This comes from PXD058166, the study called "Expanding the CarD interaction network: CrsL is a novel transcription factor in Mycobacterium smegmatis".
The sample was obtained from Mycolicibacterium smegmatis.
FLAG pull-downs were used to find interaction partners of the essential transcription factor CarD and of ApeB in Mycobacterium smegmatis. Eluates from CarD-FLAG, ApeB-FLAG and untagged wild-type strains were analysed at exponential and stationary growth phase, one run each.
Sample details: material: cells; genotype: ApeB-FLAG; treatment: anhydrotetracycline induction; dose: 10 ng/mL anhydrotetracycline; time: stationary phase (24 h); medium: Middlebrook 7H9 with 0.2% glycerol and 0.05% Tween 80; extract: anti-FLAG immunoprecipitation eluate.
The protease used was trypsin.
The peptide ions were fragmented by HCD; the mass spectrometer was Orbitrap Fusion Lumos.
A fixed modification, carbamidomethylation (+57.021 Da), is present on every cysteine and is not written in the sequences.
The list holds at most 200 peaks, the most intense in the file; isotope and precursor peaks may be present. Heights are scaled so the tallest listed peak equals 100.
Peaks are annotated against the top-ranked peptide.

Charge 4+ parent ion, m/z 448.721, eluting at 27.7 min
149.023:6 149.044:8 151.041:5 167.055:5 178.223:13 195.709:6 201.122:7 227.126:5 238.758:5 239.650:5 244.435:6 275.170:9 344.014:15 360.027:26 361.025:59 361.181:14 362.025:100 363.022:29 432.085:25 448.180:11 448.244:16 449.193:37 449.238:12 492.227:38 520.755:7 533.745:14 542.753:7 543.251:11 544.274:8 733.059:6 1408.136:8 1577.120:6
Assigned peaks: {"275.170": "y2", "361.181": "b6 2+", "492.227": "b8 2+", "542.753": "b9 2+", "544.274": "y5-NH3", "533.745": "b9-H2O 2+"}
Candidate sequences:
1. GRPHLCFDTFNATQK - 90%
Molecular formula: C78H118N24O23S
Calculated mass: 1790.8522 Da
Explained intensity: 17%
Bond coverage: 4 of 14
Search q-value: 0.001
Protein match: Zinc-dependent alcohol dehydrogenase AdhE2 (adhE2, I7GBX4)
Protein positions: 102-116
Protein's organism: Mycolicibacterium smegmatis
Stretches of unproven order: G1-C6, F7-D8, F10-T13, Q14-K15